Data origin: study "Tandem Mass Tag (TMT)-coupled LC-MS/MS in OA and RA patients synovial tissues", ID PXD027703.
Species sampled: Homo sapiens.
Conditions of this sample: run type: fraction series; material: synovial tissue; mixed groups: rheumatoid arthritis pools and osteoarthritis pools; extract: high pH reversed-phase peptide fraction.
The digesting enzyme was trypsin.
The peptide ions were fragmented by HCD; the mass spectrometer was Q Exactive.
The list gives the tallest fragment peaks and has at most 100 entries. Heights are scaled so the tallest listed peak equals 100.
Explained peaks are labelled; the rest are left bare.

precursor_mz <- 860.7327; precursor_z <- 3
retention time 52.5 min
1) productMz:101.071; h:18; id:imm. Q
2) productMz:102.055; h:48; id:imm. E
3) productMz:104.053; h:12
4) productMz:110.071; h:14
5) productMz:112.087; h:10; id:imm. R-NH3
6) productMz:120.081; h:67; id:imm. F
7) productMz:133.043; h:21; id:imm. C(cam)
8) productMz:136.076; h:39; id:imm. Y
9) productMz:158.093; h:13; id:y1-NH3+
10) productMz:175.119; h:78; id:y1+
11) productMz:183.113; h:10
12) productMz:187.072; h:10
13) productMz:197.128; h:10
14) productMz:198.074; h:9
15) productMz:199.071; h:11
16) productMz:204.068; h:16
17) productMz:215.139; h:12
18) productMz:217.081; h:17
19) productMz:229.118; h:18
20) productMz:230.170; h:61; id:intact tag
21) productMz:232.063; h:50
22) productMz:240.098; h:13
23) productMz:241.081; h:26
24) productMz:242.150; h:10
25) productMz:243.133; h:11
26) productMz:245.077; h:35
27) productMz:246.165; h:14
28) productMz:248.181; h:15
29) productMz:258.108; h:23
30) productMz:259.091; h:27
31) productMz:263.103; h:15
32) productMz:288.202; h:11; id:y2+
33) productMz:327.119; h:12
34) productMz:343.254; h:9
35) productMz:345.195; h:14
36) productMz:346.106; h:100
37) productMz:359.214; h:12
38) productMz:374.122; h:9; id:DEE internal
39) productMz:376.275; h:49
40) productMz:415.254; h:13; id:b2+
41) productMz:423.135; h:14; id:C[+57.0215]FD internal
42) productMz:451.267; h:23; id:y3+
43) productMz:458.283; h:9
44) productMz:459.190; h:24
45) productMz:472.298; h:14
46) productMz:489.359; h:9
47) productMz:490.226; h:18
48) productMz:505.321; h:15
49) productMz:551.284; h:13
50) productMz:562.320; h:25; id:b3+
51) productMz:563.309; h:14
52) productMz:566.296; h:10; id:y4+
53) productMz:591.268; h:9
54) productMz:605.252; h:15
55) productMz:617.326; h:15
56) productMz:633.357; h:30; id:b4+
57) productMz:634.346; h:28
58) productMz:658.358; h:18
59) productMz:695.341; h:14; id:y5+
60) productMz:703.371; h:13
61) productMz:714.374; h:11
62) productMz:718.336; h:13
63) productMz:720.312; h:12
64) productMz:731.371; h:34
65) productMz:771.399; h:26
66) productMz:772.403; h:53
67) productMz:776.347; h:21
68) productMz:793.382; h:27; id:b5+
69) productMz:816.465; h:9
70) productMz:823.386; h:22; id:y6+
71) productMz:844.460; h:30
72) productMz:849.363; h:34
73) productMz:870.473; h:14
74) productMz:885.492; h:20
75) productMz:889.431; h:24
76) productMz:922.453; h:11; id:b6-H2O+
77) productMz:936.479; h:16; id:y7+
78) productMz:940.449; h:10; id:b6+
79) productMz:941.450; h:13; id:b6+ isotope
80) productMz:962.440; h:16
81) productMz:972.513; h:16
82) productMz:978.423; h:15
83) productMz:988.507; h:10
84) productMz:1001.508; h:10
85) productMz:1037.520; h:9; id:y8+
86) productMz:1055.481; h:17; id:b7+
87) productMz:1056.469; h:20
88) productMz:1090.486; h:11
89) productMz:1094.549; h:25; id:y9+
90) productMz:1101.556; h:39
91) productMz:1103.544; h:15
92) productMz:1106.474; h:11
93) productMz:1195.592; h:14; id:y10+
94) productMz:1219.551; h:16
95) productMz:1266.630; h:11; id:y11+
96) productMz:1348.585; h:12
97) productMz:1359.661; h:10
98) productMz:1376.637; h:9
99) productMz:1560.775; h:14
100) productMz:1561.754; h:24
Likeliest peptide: [+229.1629]-NAFAC[+57.0215]FDEEATGTIQEDYLR at M+1 [0.70]; or another sequence or form [0.30]
Precursor neutral mass: 2579.176 Da (M+1 peak)